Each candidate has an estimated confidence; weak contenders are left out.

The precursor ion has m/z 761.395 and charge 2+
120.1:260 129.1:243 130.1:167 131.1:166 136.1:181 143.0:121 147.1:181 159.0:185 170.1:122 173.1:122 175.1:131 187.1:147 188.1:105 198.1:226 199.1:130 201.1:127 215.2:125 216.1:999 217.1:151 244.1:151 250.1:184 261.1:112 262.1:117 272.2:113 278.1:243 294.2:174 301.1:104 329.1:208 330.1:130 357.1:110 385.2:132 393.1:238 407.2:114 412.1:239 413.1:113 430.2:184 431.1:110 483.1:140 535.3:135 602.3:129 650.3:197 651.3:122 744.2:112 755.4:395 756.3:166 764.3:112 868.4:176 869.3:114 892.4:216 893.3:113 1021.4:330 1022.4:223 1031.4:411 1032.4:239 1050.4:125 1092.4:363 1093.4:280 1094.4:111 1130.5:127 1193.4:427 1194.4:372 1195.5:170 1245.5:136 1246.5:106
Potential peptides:
1) [Carbamidomethyl]-TGLTAEEIDQLFK (confidence 85%)
Modified residues: carbamidomethylation on the N-terminus
Elemental formula: C67H108N16O24
Theoretical neutral mass: 1520.7722 Da
Bonds covered: 11 of 12
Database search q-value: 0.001
Protein's organism: Exaiptasia diaphana
Observed mass: 1520.775 Da
Residues whose order the peaks leave open: E7-I8
Peaks accounted for:
  120.1 Imm-F
  129.1 y1-H2O
  147.1 y1
  159.0 b1
  216.1 b2
  294.2 y2
  301.1 a3
  329.1 b3
  407.2 y3
  412.1 b4-H2O
  430.2 b4
  483.1 b5-H2O
  535.3 y4
  602.3 a6
  650.3 y5
  892.4 y7
  893.3 y7 isotope
  1021.4 y8
  1022.4 y8 isotope
  1092.4 y9
  1093.4 y9 isotope
  1193.4 y10
  1194.4 y10 isotope

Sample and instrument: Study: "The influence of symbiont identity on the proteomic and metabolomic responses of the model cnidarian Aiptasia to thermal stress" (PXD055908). Material from Exaiptasia diaphana was analysed. Conditions of this sample: material: host tissue fraction (symbionts removed). enzyme=trypsin. Fragmentation was carried out by HCD, with Orbitrap Fusion Lumos as the instrument. Fragment tolerance: 0.5 m/z.